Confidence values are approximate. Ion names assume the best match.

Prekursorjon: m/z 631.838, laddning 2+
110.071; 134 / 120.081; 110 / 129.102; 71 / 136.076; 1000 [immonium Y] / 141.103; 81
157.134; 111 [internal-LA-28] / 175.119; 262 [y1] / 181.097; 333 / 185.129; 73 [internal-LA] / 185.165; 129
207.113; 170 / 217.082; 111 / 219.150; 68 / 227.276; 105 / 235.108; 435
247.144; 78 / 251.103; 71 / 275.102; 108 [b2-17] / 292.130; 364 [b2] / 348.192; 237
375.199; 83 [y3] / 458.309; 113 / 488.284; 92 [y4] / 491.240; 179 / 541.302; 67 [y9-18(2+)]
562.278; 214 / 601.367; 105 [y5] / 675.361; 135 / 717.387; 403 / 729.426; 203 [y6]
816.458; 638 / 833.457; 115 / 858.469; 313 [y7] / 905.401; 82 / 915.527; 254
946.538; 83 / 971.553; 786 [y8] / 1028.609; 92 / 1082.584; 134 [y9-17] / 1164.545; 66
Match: YQLEQLLAER 0.90
Modifications: none
Molecular formula: C56H91N15O18
Backbone bonds with an ion: 7 of 9
Stretches of unproven order: Y1-Q2, A8-E9

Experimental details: The proteins had been digested by trypsin. Frag. method: HCD.